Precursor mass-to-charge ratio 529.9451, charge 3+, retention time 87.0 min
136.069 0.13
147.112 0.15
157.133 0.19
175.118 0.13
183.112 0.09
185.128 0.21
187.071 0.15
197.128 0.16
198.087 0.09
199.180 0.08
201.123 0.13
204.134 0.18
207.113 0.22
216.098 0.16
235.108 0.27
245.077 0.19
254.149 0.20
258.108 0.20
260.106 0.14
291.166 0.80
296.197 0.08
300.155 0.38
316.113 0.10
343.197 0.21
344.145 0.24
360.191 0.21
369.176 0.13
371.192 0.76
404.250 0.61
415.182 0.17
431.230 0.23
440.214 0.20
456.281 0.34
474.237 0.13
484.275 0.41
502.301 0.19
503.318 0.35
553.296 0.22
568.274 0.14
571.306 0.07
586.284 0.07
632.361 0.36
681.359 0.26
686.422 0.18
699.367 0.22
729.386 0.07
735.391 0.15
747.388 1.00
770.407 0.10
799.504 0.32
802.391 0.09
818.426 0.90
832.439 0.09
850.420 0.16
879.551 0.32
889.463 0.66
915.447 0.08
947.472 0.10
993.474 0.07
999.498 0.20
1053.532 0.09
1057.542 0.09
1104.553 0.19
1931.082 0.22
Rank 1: IADAISQAADEVISGK (prob. 99%)
PTMs: none | Elemental formula: C67H114N18O26 | Precursor mass error: -1.1 ppm | Share of listed intensity explained: 67% | Order not fixed by the main ion series: I1-A2
Peaks accounted for: 147.112 -> y1; 157.133 -> a2; 183.112 -> internal IS-H2O; 185.128 -> b2; 187.071 -> internal AD; 198.087 -> internal SQ-H2O; 201.123 -> internal IS; 204.134 -> y2; 216.098 -> internal SQ; 245.077 -> internal DE; 258.108 -> internal ADA; 291.166 -> y3; 300.155 -> b3; 316.113 -> internal ADE; 343.197 -> a4; 344.145 -> internal DEV; 371.192 -> b4; 404.250 -> y4; 415.182 -> internal ADEV; 456.281 -> a5; 484.275 -> b5; 503.318 -> y5; 553.296 -> b6-H2O; 571.306 -> b6; 632.361 -> y6; 681.359 -> b7-H2O; 699.367 -> b7; 747.388 -> y7; 770.407 -> b8; 818.426 -> y8; 889.463 -> y9; 1104.553 -> y11

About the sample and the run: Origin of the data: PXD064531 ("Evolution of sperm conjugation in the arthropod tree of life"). Conditions of this sample: organism: Cuerna striata; material: spermatostyles (pooled from several males); extract: SDS-PAGE gel slice, in-gel tryptic digest; fraction: gel slice 3. The digestion used trypsin. The instrument was Orbitrap Fusion Lumos.